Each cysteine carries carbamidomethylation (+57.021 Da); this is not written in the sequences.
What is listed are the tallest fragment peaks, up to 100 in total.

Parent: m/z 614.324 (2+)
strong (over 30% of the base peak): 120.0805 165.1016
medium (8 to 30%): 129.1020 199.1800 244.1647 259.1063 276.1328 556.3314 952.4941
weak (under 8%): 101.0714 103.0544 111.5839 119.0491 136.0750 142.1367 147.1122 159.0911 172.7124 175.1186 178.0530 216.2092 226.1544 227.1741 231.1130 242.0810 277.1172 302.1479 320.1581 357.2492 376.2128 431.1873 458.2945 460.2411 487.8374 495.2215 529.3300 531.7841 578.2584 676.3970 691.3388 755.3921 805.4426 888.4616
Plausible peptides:
  FQFEFATLPK (99%)
Calculated mass: 1226.6336 Da | Cleavages seen: 8 of 9 | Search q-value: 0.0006 | Neutral mass: 1226.633 Da
Ion assignments:
120.0805  immonium F
276.1328  b2
244.1647  y2
259.1063  b2-NH3
129.1020  y1-H2O
147.1122  y1
277.1172  int(FE)
226.1544  y2-H2O
676.3970  y6
529.3300  y5
458.2945  y4
101.0714  immonium Q
357.2492  y3
805.4426  y7
531.7841  y9-H2O^2
495.2215  int(FEFA)
302.1479  int(FAT-H2O)
320.1581  int(FAT)

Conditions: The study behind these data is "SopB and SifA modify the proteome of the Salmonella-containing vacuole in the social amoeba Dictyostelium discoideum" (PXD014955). Organisms in this study: Dictyostelium discoideum and Salmonella enterica subsp. enterica serovar Typhimurium str. 14028S. Recorded for this sample: fraction: gel slice 2. The sample was digested using trypsin. Precursors were fragmented using HCD; instrument: Q Exactive.